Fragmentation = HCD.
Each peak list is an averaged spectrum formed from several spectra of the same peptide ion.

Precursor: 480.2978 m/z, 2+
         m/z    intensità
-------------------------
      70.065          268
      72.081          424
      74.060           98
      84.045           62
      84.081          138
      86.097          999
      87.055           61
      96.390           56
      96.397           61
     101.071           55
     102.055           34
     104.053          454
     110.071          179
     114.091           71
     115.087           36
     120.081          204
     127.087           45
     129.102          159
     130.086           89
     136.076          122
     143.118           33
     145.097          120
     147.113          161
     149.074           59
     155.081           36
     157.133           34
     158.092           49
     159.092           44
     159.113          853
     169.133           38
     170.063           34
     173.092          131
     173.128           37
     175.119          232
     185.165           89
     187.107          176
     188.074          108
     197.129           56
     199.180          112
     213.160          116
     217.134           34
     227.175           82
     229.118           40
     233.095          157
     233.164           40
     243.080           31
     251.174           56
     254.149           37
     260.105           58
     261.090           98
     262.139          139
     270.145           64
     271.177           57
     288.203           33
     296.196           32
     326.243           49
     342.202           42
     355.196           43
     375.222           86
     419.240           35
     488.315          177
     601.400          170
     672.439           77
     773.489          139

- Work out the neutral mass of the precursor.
  By the relation M = (m/z − 1.00728) × 2, M is 958.581 Da.

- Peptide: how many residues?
  9 residues in total.

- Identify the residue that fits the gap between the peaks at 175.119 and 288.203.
  The separation is 113.084, consistent with leucine or isoleucine (L/I) at residue mass 113.084.

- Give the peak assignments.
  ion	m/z
y1 +R	175.119
y2 +L	288.203
y4 +SI	488.315
y5 +L	601.400
y6 +A	672.439
y7 +T	773.489
b2 +SV	187.107
y1-NH3	158.092
y2-NH3	271.177
b3-H2O	270.145
a2	159.113
int. TA-CO	145.097
int. TA-H2O	155.081
int. TA	173.092
int. IL-CO	199.180
int. IL	227.175
immonium V	72.081
immonium T	74.060
immonium L/I	86.097

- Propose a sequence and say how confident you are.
  SVTALSILR
Match confidence: 99%

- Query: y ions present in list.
  y1, y2, y4, y5, y6 and y7.